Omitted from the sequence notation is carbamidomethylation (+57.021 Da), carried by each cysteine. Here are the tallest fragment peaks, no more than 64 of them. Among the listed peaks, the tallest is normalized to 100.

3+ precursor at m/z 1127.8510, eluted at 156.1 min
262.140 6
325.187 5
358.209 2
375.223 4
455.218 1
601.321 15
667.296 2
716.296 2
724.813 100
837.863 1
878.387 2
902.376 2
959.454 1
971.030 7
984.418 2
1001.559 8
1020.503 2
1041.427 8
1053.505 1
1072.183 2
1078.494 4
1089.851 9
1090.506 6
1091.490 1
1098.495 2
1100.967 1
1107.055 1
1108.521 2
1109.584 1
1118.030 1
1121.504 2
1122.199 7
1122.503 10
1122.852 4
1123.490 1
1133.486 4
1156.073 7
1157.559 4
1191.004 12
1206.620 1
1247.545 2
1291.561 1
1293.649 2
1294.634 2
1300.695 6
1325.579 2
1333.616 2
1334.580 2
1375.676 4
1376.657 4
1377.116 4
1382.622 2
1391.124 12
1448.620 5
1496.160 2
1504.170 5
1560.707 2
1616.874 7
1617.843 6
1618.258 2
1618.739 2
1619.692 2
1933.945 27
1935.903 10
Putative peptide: DAHRYGMRGMSADPEEYDLADLSSLPEIDK (90%)
Formula: C143H221N39O52S2
Precursor error: +0.7 ppm
Matched intensity: 62%
Bonds covered: 12 of 29
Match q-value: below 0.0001
Organism: Mus musculus
Measured neutral mass: 3380.531 Da
Fragment annotation:
ion	m/z
y2	262.140
y3	375.223
int(PEID)	455.218
y5	601.321
b12 2+	667.296
b13-NH3 2+	716.296
b13 2+	724.813
b15 2+	837.863
b16 2+	902.376
y9	1001.559
b18 2+	1041.427
b20 2+	1133.486
b21 2+	1191.004
b22 2+	1247.545
y12	1300.695
b24-H2O 2+	1325.579
b24 2+	1334.580
b25-NH3 2+	1382.622
b25 2+	1391.124
b13	1448.620
b27 2+	1504.170
b28 2+	1560.707
y17	1933.945

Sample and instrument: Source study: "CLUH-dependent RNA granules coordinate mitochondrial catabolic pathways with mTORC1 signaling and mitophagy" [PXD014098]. The sample originates from Mus musculus. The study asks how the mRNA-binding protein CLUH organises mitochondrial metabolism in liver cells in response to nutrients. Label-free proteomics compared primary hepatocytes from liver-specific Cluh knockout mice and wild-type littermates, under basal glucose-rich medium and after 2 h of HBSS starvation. The digestion used trypsin. MS/MS on Q Exactive, fragmentation by HCD.